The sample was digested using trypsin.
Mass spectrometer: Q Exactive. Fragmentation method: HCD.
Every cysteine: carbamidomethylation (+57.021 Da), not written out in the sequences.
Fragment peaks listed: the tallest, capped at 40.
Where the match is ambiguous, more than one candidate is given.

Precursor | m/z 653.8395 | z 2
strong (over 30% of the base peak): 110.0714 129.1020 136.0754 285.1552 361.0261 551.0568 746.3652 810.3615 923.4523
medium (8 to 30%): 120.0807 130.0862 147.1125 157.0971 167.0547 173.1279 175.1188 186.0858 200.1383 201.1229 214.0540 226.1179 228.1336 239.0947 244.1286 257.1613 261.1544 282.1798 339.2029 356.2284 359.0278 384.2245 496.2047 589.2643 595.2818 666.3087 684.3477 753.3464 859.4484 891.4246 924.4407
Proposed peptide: VGAGVLGSAVSM[Oxidation]DK
Confidence in the match: confident, 99%
Chemical formula: C54H95N15O20S | Precursor mass error: +3.5 ppm | Backbone bonds with an ion: 10 of 13 | Precursor neutral mass: 1305.664 Da | Peptide ends: one end was not made by the enzyme | Order taken from the database: V1-G2, S11-D13
Explained peaks: 129.1020 is a2, 130.0862 is y1-NH3, 147.1125 is y1, 157.0971 is b2, 186.0858 is GAG internal, 200.1383 is a3, 228.1336 is b3, 244.1286 is y2-H2O, 257.1613 is a4, 285.1552 is b4, 356.2284 is a5, 384.2245 is b5, 496.2047 is y4, 595.2818 is y5, 666.3087 is y6, 746.3652 is y8-CH4SO, 753.3464 is y7, 810.3615 is y8, 859.4484 is y9-CH4SO, 923.4523 is y9